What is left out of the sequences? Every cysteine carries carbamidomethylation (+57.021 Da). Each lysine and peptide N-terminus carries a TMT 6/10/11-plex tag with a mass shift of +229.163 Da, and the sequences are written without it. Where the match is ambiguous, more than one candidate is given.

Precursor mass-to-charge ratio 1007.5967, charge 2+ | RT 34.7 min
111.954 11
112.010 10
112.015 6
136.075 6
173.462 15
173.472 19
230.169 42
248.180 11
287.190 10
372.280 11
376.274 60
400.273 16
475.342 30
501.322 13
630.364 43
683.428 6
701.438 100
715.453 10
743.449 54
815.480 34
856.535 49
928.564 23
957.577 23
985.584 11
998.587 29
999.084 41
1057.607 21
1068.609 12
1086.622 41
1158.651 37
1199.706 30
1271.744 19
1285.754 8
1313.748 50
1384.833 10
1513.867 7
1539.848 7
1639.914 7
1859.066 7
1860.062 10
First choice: GLTELLTELNPEVK (99%)
PTMs: only the fixed ones | Elemental formula: C85[13C]8H158N18[15N]2O28 | Error: +1.2 ppm | Matched intensity: 88% | Bonds covered: 12 of 13 | Protein: NEDD8-activating enzyme E1 regulatory subunit (CTHT_0033830, G0S5W2) | Species: Chaetomium thermophilum | Measured neutral mass: 2013.179 Da
Marked peaks: 230.169 whole tag; 287.190 b(1); 372.280 a(2); 376.274 y(1); 400.273 b(2); 475.342 y(2); 501.322 b(3); 630.364 b(4); 683.428 y(4)-H2O; 701.438 y(4); 715.453 a(5); 743.449 b(5); 815.480 y(5); 856.535 b(6); 928.564 y(6); 957.577 b(7); 998.587 precursor-H2O^2; 999.084 precursor-NH3^2; 1057.607 y(7); 1068.609 b(8)-H2O; 1086.622 b(8); 1158.651 y(8); 1199.706 b(9); 1271.744 y(9); 1285.754 a(10); 1313.748 b(10); 1384.833 y(10); 1513.867 y(11); 1539.848 b(12)

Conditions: Species: Thermochaetoides thermophila. Enzymatic digestion was performed using trypsin. These are HCD spectra acquired on Q Exactive Plus.